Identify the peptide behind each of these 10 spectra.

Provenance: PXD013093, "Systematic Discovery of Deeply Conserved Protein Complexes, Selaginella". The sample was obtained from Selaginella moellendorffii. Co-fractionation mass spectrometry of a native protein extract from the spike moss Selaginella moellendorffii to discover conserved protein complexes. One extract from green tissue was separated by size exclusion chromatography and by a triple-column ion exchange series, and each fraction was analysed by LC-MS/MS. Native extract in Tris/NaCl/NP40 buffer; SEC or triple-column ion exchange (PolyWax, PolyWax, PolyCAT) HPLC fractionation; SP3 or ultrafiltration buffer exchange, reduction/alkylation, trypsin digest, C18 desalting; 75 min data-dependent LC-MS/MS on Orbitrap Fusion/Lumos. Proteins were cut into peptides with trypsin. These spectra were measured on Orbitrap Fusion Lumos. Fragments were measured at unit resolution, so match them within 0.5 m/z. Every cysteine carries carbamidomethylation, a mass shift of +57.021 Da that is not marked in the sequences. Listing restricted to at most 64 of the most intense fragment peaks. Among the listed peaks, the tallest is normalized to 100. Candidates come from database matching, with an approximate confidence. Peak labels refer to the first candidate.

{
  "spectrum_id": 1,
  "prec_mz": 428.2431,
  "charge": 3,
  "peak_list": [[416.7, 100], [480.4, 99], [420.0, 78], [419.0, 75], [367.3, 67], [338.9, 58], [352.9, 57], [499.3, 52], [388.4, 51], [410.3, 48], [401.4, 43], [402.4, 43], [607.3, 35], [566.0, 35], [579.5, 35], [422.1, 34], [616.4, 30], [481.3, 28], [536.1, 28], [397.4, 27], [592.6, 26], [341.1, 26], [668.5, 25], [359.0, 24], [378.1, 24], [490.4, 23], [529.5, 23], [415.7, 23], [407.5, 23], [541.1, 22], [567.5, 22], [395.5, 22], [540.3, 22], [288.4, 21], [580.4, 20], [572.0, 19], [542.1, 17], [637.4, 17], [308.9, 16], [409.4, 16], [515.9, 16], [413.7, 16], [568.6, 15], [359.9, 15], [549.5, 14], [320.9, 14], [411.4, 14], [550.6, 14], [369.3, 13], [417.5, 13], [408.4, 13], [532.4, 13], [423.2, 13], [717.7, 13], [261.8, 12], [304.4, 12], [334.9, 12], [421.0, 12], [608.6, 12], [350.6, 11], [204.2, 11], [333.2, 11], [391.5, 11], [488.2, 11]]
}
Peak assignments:
| m/z | ion |
|---|---|
| 204.2 | y2 +GK |
| 333.2 | y3 +E |
| 480.4 | y4 +F |
| 579.5 | y5 +V |
| 338.9 | y6^2 +P |
| 367.3 | y7^2 +G |
| 416.7 | y8^2 +V |
| 536.1 | y10^2 +HT |
| 592.6 | y11^2 +I |
| 607.3 | b6 |
| 304.4 | b6^2 |
| 352.9 | b7^2 +P |
| 481.3 | y4 isotope |
Plausible peptides: {"VIHTVGPVFEGK": "99%"}
Explained intensity: 32%

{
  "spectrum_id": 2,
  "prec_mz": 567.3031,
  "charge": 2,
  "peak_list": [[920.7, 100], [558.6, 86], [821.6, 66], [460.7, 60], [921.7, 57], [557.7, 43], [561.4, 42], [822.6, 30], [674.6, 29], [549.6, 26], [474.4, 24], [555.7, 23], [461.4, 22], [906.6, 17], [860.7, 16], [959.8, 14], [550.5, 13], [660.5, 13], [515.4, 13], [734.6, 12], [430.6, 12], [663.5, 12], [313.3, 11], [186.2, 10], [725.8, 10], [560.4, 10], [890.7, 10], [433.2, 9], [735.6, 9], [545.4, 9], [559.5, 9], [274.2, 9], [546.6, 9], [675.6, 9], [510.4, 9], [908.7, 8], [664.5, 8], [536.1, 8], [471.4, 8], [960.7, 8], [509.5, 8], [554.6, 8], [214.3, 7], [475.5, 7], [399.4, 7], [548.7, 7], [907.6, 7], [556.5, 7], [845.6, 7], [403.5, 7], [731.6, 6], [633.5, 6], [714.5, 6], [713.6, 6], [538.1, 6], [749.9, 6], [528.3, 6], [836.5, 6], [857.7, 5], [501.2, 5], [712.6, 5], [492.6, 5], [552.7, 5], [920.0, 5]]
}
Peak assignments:
| m/z | ion |
|---|---|
| 274.2 | y2 +VR |
| 403.5 | y3 +E |
| 474.4 | y4 +A |
| 561.4 | y5 +S |
| 674.6 | y6 +L |
| 821.6 | y7 +M[Oxidation] |
| 920.7 | y8 +V |
| 460.7 | y8^2 |
| 510.4 | y9^2 +V |
| 214.3 | b2 +NV |
| 313.3 | b3 +V |
| 660.5 | b6 +M[Oxidation]LS |
| 731.6 | b7 +A |
| 860.7 | b8 +E |
| 959.8 | b9 +V |
| 713.6 | b7-H2O |
| 714.5 | b7-NH3 |
| 186.2 | a2 |
| 558.6 | p-H2O^2 |
| 475.5 | y4 isotope |
| 675.6 | y6 isotope |
| 822.6 | y7 isotope |
| 921.7 | y8 isotope |
| 960.7 | b9 isotope |
Plausible peptides: {"NVVM[Oxidation]LSAEVR": "99%"}
Explained intensity: 61%

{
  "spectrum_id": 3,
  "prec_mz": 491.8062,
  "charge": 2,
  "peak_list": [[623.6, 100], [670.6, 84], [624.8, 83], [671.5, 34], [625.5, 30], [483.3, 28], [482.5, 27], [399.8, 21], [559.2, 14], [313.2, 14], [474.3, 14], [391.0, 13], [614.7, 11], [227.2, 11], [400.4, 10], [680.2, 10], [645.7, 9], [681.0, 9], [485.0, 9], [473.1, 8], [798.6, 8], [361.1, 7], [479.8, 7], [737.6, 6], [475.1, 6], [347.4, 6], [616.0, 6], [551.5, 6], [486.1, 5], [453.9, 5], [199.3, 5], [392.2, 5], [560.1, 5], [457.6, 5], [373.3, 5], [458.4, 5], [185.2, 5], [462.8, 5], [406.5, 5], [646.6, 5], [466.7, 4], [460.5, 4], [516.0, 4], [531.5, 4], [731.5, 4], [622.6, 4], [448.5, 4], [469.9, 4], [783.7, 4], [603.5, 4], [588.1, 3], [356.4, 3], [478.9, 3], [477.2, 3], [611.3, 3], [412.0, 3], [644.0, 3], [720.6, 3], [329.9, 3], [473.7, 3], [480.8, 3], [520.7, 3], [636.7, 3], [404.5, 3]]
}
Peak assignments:
| m/z | ion |
|---|---|
| 347.4 | y3 +TAR |
| 460.5 | y4 +L |
| 670.6 | y6 +PL |
| 798.6 | y7 +Q |
| 399.8 | y7^2 |
| 185.2 | b2 +AL |
| 313.2 | b3 +Q |
| 737.6 | b7 |
| 391.0 | y7-H2O^2 |
| 720.6 | b7-NH3 |
| 671.5 | y6 isotope |
Plausible peptides: {"ALQPLLTAR": "95%"}
Explained intensity: 27%

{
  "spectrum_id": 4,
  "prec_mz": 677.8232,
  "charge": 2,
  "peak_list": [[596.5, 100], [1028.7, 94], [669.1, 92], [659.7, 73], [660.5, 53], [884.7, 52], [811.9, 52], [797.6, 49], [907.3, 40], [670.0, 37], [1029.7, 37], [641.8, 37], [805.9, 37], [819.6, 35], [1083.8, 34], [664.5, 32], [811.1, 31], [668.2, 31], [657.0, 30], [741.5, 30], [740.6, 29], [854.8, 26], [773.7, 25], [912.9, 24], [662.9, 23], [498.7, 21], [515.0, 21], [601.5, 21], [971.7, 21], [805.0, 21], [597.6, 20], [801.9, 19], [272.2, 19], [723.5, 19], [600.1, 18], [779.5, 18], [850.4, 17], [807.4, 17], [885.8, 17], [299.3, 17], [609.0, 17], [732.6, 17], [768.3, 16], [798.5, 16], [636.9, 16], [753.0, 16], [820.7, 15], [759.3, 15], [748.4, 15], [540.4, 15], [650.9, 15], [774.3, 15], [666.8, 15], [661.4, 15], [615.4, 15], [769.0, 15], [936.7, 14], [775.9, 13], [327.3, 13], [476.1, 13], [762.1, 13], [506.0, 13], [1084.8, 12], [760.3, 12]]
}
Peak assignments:
| m/z | ion |
|---|---|
| 596.5 | y5 |
| 740.6 | y7 +GS |
| 797.6 | y8 +G |
| 884.7 | y9 +S |
| 971.7 | y10 +S |
| 1028.7 | y11 +G |
| 515.0 | y11^2 |
| 327.3 | b2 +YY |
| 615.4 | b6 |
| 759.3 | b8 +GS |
| 1083.8 | b11 +PLN |
| 723.5 | y7-NH3 |
| 779.5 | y8-H2O |
| 540.4 | b5-H2O |
| 741.5 | b8-H2O |
| 299.3 | a2 |
| 669.1 | p-H2O^2 |
| 597.6 | y5 isotope |
| 798.5 | y8 isotope |
| 885.8 | y9 isotope |
| 1029.7 | y11 isotope |
| 1084.8 | b11 isotope |
Plausible peptides: {"YYGSSGGSPLNPR": "99%"}
Explained intensity: 42%

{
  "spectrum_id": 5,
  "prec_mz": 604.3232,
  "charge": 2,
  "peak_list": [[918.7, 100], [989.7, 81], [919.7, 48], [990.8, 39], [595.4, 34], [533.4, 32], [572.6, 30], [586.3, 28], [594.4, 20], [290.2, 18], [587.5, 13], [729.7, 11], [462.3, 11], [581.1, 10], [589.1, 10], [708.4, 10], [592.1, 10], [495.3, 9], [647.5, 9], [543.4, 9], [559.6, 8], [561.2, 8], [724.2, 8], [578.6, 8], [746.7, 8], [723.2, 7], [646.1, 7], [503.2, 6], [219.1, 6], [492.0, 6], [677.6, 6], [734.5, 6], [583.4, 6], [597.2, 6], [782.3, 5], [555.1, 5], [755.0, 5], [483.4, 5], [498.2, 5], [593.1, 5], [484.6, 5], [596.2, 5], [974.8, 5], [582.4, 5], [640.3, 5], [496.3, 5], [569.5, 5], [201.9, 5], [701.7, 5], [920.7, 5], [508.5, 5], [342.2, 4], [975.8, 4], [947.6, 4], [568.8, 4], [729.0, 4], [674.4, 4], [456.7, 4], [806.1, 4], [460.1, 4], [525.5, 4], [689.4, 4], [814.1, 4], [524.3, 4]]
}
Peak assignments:
| m/z | ion |
|---|---|
| 462.3 | y4 |
| 708.4 | y6 +FV |
| 918.7 | y8 +PI |
| 989.7 | y9 +A |
| 495.3 | y9^2 |
| 219.1 | b2 +AM[Oxidation] |
| 290.2 | b3 +A |
| 647.5 | b6 +PIF |
| 543.4 | y5-H2O |
| 595.4 | p-H2O^2 |
| 919.7 | y8 isotope |
| 990.8 | y9 isotope |
Plausible peptides: {"AM[Oxidation]APIFVDLSK": "99%"}
Explained intensity: 49%

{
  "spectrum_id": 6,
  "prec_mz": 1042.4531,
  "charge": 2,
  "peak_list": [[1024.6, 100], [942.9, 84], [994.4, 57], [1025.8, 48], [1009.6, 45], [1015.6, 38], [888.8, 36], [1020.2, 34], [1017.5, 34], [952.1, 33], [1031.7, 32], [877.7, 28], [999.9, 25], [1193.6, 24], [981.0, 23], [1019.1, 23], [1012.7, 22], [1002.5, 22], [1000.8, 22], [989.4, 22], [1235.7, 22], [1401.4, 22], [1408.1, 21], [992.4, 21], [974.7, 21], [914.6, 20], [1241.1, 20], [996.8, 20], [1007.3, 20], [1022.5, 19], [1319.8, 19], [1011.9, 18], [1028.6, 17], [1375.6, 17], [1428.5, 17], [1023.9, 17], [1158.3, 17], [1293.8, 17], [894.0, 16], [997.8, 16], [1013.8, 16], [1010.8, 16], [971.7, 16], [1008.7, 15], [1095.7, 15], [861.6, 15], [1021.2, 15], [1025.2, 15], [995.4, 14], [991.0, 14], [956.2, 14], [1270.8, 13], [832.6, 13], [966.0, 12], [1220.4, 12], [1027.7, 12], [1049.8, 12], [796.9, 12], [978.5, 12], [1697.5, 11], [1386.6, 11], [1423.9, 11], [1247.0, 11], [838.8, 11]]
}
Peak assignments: no assignments
Plausible peptides: {"ISHGLQEEYDDDSFWSR": "90%"}
Explained intensity: 0%

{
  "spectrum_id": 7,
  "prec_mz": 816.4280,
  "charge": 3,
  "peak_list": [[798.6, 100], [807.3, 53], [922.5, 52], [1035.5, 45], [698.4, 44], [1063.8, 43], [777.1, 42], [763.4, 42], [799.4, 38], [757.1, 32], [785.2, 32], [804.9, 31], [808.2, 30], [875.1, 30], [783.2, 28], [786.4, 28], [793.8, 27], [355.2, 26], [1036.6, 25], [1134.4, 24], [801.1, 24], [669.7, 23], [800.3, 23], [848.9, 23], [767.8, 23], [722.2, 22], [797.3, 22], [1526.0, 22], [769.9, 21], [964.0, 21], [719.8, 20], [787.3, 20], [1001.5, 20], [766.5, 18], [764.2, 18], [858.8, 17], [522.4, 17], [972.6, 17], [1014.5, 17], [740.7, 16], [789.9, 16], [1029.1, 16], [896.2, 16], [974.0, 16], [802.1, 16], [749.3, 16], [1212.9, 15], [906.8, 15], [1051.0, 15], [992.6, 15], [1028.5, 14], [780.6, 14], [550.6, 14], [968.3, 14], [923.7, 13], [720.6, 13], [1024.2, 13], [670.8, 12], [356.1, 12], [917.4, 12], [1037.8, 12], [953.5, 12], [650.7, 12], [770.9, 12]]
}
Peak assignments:
| m/z | ion |
|---|---|
| 522.4 | y4 |
| 807.3 | y7 +ADV |
| 922.5 | y8 +D |
| 1035.5 | y9 +I |
| 550.6 | b11^2 |
| 1212.9 | b12 +L |
| 650.7 | b13^2 +S |
| 1526.0 | b15 +LI |
| 763.4 | b15^2 |
| 1028.5 | b20^2 |
| 1063.8 | b21^2 +A |
| 766.5 | b8-H2O |
| 808.2 | y7 isotope |
| 923.7 | y8 isotope |
| 1036.6 | y9 isotope |
Plausible peptides: {"VASQLGLDLSDLSLIDADVEAFR": "90%"}
Explained intensity: 28%

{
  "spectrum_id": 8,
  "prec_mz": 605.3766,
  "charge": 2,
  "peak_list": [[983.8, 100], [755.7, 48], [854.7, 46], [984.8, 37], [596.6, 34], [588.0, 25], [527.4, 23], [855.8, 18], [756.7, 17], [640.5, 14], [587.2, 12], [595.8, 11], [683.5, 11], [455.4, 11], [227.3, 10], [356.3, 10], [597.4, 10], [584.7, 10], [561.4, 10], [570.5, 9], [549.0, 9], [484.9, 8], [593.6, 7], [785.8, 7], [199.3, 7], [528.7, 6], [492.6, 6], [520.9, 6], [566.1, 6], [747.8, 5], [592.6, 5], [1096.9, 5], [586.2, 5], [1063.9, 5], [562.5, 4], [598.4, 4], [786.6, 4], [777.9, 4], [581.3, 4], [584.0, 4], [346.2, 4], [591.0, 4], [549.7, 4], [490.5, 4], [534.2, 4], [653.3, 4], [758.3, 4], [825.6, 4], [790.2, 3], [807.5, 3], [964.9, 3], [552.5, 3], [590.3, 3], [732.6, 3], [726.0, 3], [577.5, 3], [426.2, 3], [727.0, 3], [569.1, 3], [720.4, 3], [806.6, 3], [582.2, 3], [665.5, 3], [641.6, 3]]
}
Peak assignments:
| m/z | ion |
|---|---|
| 527.4 | y5 |
| 640.5 | y6 +L |
| 755.7 | y7 +D |
| 854.7 | y8 +V |
| 983.8 | y9 +E |
| 1096.9 | y10 +L |
| 549.0 | y10^2 |
| 227.3 | b2 +IL |
| 356.3 | b3 +E |
| 455.4 | b4 +V |
| 570.5 | b5 +D |
| 683.5 | b6 +L |
| 1063.9 | b10 |
| 552.5 | b5-H2O |
| 665.5 | b6-H2O |
| 199.3 | a2 |
| 596.6 | p-H2O^2 |
| 641.6 | y6 isotope |
| 756.7 | y7 isotope |
| 855.8 | y8 isotope |
| 984.8 | y9 isotope |
Plausible peptides: {"ILEVDLPIAVK": "99%"}
Explained intensity: 64%

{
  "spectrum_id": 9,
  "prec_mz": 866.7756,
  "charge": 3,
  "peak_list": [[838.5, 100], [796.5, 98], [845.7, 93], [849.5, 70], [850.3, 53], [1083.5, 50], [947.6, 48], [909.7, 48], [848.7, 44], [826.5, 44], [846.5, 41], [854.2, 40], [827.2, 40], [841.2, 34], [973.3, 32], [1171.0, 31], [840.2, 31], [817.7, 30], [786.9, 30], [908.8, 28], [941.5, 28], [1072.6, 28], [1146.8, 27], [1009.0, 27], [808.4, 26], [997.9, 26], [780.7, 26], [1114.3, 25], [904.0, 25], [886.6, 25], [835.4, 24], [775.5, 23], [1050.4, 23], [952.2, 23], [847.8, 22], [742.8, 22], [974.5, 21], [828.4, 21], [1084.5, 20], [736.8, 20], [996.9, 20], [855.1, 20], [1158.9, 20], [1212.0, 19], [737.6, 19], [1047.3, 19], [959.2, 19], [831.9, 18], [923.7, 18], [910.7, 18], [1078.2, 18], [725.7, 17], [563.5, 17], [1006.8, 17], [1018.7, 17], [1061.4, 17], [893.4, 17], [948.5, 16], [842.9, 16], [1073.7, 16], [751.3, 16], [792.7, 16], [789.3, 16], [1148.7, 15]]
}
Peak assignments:
| m/z | ion |
|---|---|
| 796.5 | y7 |
| 909.7 | y8 +I |
| 826.5 | y15^2 |
| 1050.4 | y19^2 |
| 1114.3 | y21^2 +GA |
| 775.5 | b7 |
| 947.6 | b9 +AT |
| 845.7 | b16^2 |
| 910.7 | y8 isotope |
| 948.5 | b9 isotope |
Plausible peptides: {"ELEGAFQATPLVDGNFIFQSVTSK": "90%"}
Explained intensity: 23%

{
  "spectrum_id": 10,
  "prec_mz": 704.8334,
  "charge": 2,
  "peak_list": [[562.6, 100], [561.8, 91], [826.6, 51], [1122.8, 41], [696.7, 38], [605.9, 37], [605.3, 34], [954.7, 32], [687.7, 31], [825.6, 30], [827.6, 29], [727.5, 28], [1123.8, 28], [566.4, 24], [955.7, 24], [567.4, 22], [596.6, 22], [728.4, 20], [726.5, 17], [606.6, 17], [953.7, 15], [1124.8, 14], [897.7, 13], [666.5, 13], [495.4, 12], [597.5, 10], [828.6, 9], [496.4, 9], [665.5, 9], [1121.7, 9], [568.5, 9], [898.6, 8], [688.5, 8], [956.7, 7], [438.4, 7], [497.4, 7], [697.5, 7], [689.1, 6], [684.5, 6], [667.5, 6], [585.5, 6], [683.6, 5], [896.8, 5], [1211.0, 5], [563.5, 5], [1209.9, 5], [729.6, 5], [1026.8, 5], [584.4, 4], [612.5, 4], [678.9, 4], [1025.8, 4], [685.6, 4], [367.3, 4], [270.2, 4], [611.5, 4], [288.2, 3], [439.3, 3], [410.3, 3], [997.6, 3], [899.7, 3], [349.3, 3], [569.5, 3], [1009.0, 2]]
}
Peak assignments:
| m/z | ion |
|---|---|
| 611.5 | y5 |
| 726.5 | y6 +D |
| 825.6 | y7 +V |
| 896.8 | y8 +A |
| 953.7 | y9 +G |
| 1121.7 | y11 +PA |
| 561.8 | y11^2 |
| 288.2 | b3 +EAS |
| 584.4 | b7 |
| 683.6 | b8 +V |
| 270.2 | b3-H2O |
| 367.3 | b4-H2O |
| 438.4 | b5-H2O |
| 495.4 | b6-H2O |
| 566.4 | b7-H2O |
| 665.5 | b8-H2O |
Plausible peptides: {"EASPAGAVDDTTFK": "99%"}
Explained intensity: 24%